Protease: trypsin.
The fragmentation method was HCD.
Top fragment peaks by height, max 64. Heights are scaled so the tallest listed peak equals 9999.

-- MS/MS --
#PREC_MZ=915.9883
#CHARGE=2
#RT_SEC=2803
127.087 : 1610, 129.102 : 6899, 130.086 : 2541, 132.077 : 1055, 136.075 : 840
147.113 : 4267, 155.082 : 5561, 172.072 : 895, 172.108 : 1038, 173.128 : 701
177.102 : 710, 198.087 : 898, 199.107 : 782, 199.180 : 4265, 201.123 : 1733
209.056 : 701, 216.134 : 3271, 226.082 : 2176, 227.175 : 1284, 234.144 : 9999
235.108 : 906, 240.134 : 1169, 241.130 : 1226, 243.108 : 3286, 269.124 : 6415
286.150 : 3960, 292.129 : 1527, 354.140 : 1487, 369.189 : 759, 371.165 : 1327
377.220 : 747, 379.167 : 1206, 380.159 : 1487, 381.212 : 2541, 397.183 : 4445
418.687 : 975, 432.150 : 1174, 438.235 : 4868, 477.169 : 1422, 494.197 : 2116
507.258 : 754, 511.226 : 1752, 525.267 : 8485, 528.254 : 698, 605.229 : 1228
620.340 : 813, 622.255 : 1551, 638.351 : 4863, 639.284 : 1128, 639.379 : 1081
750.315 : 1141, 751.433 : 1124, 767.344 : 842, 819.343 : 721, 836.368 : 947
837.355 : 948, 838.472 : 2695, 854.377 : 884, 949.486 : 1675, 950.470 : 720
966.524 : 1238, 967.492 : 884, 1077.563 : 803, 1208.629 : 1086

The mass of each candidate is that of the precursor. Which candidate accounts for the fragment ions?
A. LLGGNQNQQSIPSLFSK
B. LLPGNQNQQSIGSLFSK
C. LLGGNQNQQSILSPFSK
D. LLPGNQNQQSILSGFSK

It is D, LLPGNQNQQSILSGFSK.

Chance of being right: 99%
Assignments: 147.113 (y1); 234.144 (y2); 381.212 (y3); 438.235 (y4); 525.267 (y5); 638.351 (y6); 751.433 (y7); 838.472 (y8); 966.524 (y9); 1208.629 (y11); 227.175 (b2); 129.102 (y1-H2O); 130.086 (y1-NH3); 216.134 (y2-H2O); 507.258 (y5-H2O); 620.340 (y6-H2O); 1077.563 (y10-NH3); 199.180 (a2); 127.087 (PG-CO internal); 155.082 (PG internal); 172.072 (GN internal); 173.128 (SI-CO internal); 201.123 (SI internal); 235.108 (FS internal); 243.108 (NQ internal); 269.124 (PGN internal); 292.129 (SGF internal); 371.165 (QNQ internal); 397.183 (PGNQ internal); 511.226 (PGNQN internal); 639.284 (PGNQNQ internal)